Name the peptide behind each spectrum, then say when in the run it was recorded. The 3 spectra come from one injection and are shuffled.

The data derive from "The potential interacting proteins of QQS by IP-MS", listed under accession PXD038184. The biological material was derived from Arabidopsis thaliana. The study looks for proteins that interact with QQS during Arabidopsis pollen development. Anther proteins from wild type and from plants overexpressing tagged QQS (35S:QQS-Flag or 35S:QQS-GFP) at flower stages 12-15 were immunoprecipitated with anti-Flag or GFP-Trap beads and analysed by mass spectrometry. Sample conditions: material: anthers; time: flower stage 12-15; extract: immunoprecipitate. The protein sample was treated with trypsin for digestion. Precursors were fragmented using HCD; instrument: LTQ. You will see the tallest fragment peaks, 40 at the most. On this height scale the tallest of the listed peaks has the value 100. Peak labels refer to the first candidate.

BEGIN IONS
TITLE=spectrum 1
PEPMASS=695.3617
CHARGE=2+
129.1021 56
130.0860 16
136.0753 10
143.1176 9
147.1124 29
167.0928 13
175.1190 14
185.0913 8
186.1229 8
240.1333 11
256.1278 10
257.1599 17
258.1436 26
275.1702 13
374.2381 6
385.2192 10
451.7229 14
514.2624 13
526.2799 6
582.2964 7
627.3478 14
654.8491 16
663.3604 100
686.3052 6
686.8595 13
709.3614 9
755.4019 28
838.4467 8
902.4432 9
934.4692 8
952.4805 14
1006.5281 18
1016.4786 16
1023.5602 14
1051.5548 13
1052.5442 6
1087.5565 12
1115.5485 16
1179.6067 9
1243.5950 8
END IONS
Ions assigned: 129.1021 = y1-H2O, 130.0860 = y1-NH3, 147.1124 = y1, 257.1599 = y2-H2O, 258.1436 = y2-NH3, 275.1702 = y2, 374.2381 = y3, 385.2192 = b3, 451.7229 = b7 2+, 514.2624 = b4, 627.3478 = b5, 663.3604 = precursor-CH4SO 2+, 755.4019 = b6, 902.4432 = b7, 952.4805 = b8-CH4SO, 1016.4786 = b8, 1051.5548 = b9-CH4SO, 1087.5565 = a9, 1115.5485 = b9, 1179.6067 = b10-CH4SO, 1243.5950 = b10
ID: RVEELQM[+15.9949]NVQK (0.99)
RT: 11.0 min

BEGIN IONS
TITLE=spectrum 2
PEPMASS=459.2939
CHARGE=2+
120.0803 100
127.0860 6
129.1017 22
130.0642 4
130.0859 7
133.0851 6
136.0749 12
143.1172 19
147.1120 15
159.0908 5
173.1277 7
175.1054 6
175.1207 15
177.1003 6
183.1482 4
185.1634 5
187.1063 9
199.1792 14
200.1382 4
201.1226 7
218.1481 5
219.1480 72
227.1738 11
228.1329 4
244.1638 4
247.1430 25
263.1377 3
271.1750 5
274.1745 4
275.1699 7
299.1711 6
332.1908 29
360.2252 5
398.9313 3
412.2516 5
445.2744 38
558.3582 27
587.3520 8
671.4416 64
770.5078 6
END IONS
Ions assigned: 120.0803 = imm(F), 129.1017 = y1-H2O, 130.0859 = y1-NH3, 147.1120 = y1, 199.1792 = int(II-CO), 200.1382 = y2-H2O, 201.1226 = y2-NH3, 218.1481 = y2, 219.1480 = a2, 227.1738 = int(II), 228.1329 = int(IGG), 247.1430 = b2, 275.1699 = y3, 299.1711 = int(IGGA), 332.1908 = y4, 360.2252 = b3, 445.2744 = y5, 558.3582 = y6, 671.4416 = y7, 770.5078 = y8
ID: FVIIIGGAK (0.99)
RT: 24.0 min

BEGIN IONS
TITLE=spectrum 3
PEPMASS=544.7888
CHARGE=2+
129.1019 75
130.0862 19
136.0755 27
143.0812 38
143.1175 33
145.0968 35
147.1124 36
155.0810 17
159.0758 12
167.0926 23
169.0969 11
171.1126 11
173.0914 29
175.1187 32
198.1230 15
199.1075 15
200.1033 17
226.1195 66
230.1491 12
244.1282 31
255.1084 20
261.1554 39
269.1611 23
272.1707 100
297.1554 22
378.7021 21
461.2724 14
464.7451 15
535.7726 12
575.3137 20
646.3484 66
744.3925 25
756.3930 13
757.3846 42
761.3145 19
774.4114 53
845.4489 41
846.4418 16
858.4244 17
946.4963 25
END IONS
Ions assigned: 129.1019 = y1-H2O, 130.0862 = y1-NH3, 143.0812 = b2, 145.0968 = int(AT-CO), 147.1124 = y1, 155.0810 = int(AT-H2O), 173.0914 = int(AT), 200.1033 = int(AQ), 226.1195 = b3-H2O, 244.1282 = b3, 261.1554 = y2, 297.1554 = b4-H2O, 378.7021 = y7-H2O 2+, 461.2724 = y4, 464.7451 = y9-H2O 2+, 535.7726 = precursor-H2O 2+, 575.3137 = y5, 646.3484 = y6, 756.3930 = y7-H2O, 757.3846 = y7-NH3, 774.4114 = y7, 845.4489 = y8, 946.4963 = y9
ID: AATAQANSLNK (0.99)
RT: 10.4 min